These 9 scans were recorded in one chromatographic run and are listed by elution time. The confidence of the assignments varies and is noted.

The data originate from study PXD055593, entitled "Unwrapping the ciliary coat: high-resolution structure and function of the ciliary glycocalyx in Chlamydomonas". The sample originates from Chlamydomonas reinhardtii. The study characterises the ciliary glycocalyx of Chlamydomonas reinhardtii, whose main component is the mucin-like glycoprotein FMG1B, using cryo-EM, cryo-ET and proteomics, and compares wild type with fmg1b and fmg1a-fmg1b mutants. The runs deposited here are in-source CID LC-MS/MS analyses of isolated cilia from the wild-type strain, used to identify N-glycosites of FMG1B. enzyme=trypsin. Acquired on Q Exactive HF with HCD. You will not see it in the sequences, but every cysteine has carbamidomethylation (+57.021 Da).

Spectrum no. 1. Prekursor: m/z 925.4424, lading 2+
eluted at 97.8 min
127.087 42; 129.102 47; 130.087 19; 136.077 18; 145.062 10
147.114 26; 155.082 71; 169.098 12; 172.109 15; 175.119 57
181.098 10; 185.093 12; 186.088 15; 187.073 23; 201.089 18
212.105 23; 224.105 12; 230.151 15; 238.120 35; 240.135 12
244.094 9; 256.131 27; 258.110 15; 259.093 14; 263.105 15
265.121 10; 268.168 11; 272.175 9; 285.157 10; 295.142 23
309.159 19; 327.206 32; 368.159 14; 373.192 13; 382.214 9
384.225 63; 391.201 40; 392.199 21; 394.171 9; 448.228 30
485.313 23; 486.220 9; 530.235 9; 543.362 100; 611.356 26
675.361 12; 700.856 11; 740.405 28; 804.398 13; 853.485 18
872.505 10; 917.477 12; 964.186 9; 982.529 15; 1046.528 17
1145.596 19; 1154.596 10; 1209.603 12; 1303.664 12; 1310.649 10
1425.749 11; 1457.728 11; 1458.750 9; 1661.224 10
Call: SGSPGPGTYELEGGLGPM[Oxidation]K
Conf.: high, 98%
Peak identities:
- 129.102: y1-H2O
- 130.087: y1-NH3
- 136.077: imm. Y
- 145.062: b2
- 147.114: y1
- 230.151: y2-CH4SO
- 327.206: y3-CH4SO
- 368.159: b5-H2O
- 373.192: y3-H2O
- 384.225: y4-CH4SO
- 391.201: y3
- 448.228: y4
- 611.356: y7-CH4SO
- 675.361: y7
- 740.405: y8-CH4SO
- 804.398: y8
- 853.485: y9-CH4SO
- 917.477: y9
- 982.529: y10-CH4SO
- 1046.528: y10
- 1145.596: y11-CH4SO
- 1209.603: y11
- 1303.664: y13-CH4SO
- 1310.649: y12

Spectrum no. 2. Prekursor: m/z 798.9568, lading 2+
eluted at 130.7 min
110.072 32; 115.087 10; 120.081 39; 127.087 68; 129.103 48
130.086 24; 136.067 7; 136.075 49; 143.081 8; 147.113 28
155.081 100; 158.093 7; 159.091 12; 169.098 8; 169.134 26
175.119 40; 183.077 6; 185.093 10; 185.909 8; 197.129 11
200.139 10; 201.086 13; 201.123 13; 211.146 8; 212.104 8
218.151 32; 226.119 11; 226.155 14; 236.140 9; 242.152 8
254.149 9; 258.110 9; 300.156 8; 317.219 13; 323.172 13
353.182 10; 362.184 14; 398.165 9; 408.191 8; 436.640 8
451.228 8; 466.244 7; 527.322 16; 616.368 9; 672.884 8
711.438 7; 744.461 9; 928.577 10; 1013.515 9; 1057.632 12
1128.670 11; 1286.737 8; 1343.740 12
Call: GPVGSAAEALKDALVAK
Conf.: high, 99%
Peak identities:
- 115.087: int. AA-CO
- 127.087: a2
- 129.103: y1-H2O
- 130.086: y1-NH3
- 143.081: int. AA
- 147.113: y1
- 155.081: b2
- 169.134: int. PV-CO
- 183.077: int. AE-H2O
- 197.129: int. PV
- 200.139: y2-H2O
- 201.086: int. AE
- 201.123: y2-NH3
- 218.151: y2
- 226.155: a3
- 236.140: b3-H2O
- 254.149: b3
- 300.156: int. DAL
- 317.219: y3
- 451.228: b6-H2O
- 616.368: y6
- 744.461: y7
- 928.577: y9
- 1057.632: y10
- 1128.670: y11
- 1286.737: y13
- 1343.740: y14

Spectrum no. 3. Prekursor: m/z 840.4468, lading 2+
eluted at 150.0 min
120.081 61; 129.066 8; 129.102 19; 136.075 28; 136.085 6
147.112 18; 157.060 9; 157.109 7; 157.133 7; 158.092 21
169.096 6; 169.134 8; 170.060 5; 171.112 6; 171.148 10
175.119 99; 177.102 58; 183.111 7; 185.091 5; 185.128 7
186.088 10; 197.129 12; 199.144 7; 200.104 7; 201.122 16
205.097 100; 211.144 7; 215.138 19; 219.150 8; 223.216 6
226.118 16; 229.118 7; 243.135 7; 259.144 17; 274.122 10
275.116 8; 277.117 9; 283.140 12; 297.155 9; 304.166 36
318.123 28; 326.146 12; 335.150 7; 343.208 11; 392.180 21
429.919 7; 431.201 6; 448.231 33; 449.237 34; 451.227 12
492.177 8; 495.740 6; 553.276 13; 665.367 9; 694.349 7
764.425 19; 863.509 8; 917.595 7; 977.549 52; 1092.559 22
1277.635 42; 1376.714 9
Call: GFVVGQDGGVVTIFER
Conf.: high, 99%
Peak identities:
- 120.081: imm. F
- 157.109: y1-H2O
- 158.092: y1-NH3
- 171.148: int. VV-CO
- 175.119: y1
- 177.102: a2
- 183.111: int. VT-H2O
- 186.088: int. GQ
- 197.129: int. TI-H2O
- 199.144: int. VV
- 201.122: int. VT
- 205.097: b2
- 215.138: int. TI
- 277.117: int. FE
- 304.166: b3
- 451.227: y3
- 665.367: y5
- 764.425: y6
- 863.509: y7
- 977.549: y9
- 1092.559: y10
- 1277.635: y12
- 1376.714: b14

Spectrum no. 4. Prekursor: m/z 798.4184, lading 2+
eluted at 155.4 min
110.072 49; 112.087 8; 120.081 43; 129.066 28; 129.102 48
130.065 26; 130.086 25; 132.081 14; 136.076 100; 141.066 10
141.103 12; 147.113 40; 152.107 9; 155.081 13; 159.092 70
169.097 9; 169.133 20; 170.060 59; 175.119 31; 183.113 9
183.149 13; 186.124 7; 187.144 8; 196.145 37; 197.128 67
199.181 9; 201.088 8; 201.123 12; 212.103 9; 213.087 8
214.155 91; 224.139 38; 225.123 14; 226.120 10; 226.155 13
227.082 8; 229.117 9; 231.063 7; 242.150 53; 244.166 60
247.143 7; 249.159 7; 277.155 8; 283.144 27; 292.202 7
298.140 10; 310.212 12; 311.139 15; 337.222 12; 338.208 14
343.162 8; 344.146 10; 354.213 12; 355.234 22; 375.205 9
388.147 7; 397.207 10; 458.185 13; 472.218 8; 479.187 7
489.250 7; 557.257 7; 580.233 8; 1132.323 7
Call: QLIYFVDDLNMPK
Conf.: fairly high, 90%
Peak identities:
- 120.081: imm. F
- 129.102: y1-H2O
- 130.086: y1-NH3
- 136.076: imm. Y
- 147.113: y1
- 214.155: a2
- 224.139: b2-H2O
- 225.123: b2-NH3
- 226.155: y2-H2O
- 242.150: b2
- 244.166: y2
- 337.222: b3-H2O
- 338.208: b3-NH3
- 343.162: int. DLN
- 344.146: int. DDL
- 355.234: b3
- 375.205: y3
- 458.185: int. DDLN
- 472.218: y4-NH3
- 489.250: y4

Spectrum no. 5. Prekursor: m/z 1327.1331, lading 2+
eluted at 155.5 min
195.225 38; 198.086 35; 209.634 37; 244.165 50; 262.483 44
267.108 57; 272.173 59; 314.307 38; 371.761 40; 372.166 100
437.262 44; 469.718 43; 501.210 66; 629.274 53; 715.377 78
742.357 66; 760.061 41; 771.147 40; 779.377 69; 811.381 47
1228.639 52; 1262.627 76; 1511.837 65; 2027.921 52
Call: AYHEQLSVAEITNAAFEPASM[Oxidation]MVK
Conf.: very low, 30%
Other contenders: AYHEQLSVAEITNAAFEPASMM[Oxidation]VK (very low, 30%)
The doubt is over which residue is modified.
Peak identities, taking the likeliest candidate:
- 372.166: b3
- 501.210: b4
- 629.274: b5
- 715.377: y7-CH4SO
- 742.357: b6
- 779.377: y7
- 811.381: b7-H2O

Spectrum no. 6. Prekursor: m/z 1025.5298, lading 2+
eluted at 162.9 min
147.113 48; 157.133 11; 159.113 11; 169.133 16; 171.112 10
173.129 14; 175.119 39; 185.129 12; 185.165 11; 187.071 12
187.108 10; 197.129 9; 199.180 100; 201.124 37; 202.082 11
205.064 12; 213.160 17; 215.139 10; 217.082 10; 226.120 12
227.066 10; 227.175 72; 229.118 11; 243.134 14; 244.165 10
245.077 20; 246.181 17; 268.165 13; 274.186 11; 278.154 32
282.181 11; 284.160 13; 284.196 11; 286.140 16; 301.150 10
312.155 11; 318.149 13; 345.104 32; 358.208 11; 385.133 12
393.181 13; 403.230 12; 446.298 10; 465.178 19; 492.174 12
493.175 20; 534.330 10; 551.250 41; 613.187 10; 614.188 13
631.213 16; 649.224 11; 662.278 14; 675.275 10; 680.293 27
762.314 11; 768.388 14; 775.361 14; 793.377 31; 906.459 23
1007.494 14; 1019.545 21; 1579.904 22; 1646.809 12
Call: LLLGM[Oxidation]SDGEVLLLEGTDMK
Conf.: high, 99%
Peak identities:
- 147.113: y1
- 199.180: a2
- 227.175: b2
- 278.154: y2
- 284.196: int. LLG
- 286.140: int. GEV
- 318.149: int. LGM[Oxidation]
- 393.181: y3
- 551.250: y5
- 662.278: y6-H2O
- 680.293: y6
- 775.361: y7-H2O
- 793.377: y7
- 906.459: y8
- 1019.545: y9

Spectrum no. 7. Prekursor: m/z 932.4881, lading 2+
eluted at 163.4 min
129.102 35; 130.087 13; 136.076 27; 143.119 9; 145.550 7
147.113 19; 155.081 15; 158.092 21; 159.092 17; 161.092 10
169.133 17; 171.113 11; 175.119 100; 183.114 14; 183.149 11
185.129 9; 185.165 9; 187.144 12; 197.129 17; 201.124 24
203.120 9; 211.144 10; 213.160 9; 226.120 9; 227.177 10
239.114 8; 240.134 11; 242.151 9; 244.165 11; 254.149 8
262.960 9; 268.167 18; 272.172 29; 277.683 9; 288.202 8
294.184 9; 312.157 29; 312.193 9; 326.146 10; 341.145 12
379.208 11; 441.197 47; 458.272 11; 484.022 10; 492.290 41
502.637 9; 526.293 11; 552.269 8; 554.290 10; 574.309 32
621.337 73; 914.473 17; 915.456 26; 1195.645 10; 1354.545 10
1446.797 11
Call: unassigned

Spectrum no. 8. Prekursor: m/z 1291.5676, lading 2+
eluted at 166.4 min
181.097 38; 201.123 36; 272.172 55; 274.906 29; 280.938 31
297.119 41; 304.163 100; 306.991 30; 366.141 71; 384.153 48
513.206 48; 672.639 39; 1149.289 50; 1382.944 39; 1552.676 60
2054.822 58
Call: [Gln->pyro-Glu]-QANSFLGAEEPMMTVQFSPDDER
Conf.: low, 60%
Peak identities:
- 201.123: int. TV
- 297.119: b3
- 304.163: y2
- 366.141: b4-H2O
- 384.153: b4
- 513.206: b5-H2O
- 1552.676: y13

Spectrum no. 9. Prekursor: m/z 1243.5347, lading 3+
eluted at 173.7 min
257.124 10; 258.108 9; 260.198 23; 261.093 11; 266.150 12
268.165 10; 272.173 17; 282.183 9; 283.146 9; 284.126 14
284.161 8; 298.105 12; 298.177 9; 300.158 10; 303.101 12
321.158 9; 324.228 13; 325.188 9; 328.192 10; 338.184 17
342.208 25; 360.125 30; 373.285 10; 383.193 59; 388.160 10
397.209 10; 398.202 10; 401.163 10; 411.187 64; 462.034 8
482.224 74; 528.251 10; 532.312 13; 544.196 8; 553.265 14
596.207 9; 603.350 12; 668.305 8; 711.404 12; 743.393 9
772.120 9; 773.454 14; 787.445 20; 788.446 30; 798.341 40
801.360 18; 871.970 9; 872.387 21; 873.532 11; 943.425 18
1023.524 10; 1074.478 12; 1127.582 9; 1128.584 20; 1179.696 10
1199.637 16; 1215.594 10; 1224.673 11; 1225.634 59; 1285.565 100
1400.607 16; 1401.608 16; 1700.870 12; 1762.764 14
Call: unidentified